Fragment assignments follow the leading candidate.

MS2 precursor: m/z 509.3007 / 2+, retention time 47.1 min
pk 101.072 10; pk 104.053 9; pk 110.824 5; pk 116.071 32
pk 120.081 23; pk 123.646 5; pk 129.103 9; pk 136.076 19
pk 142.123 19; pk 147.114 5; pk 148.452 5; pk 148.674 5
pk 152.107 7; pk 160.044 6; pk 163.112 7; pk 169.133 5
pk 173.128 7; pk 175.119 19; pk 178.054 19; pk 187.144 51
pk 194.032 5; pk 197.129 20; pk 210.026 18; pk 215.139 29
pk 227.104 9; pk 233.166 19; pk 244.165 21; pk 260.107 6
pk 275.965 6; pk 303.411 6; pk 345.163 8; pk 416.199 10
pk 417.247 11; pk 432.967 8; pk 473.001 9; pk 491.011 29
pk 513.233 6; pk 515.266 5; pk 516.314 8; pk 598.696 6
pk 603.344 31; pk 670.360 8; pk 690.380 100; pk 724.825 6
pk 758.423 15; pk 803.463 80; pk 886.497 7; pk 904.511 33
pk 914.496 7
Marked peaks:
* 175.12 = y1
* 417.25 = y3
* 516.31 = y4
* 603.34 = y5
* 690.38 = y6
* 803.46 = y7
* 904.51 = y8
* 215.14 = b2
* 886.50 = y8-H2O
* 197.13 = b2-H2O
* 187.14 = a2
Best match: LTISSVLER
Posterior probability: 0.99
Modifications: none; Formula: C44H80N12O15; Precursor mass error: +0.2 ppm; Bond coverage: 7 of 8; Order not fixed by the main ion series: L7-E8

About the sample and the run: enzyme=trypsin. Measured on Q Exactive (HCD).